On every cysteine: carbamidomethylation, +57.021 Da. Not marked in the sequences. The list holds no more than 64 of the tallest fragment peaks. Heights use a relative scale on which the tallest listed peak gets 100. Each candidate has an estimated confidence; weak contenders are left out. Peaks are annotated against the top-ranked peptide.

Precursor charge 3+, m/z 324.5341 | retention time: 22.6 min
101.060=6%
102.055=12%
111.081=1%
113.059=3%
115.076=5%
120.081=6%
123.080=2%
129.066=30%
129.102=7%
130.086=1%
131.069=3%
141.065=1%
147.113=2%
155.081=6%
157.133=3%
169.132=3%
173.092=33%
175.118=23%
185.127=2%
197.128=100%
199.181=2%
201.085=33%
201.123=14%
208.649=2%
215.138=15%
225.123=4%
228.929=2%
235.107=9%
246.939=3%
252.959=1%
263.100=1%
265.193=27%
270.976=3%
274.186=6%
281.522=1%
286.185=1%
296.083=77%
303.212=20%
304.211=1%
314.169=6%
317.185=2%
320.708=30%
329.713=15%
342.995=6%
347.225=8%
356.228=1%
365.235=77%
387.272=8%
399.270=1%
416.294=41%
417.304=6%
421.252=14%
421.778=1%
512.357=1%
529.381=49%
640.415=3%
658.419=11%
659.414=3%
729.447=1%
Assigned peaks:
y6++: 365.235
y4: 529.381
y3: 416.294
int AE-CO: 173.092
int AE: 201.085
y5-H2O++: 320.708
y4++: 265.193
y1: 175.118
y2: 303.212
y5++: 329.713
a2: 215.138
a1: 102.055
y5: 658.419
b3: 314.169
b2-H2O: 225.123
y5-H2O: 640.415
int IA-CO: 157.133
y3++: 208.649
int IA: 185.127
y7++: 421.778
y2-NH3: 286.185
y4-NH3: 512.357
y6: 729.447
y3-NH3: 399.270
y6-H2O++: 356.228
Sequence: EIAEILKR [confident, 99%]
Calculated mass: 970.5811 Da
Precursor error: -0.7 ppm
Explained intensity: 54%
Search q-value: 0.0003
From protein: Small ribosomal subunit protein uS8 (rpsH, P12879)
Location: 35-42
Organism: Bacillus subtilis
Observed mass: 970.580 Da

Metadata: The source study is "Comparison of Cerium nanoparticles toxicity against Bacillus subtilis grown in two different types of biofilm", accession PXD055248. Biological source: Bacillus subtilis. Sample details: strain: NCIB3610. Digestion enzyme: trypsin. Note that the instrument was Q Exactive.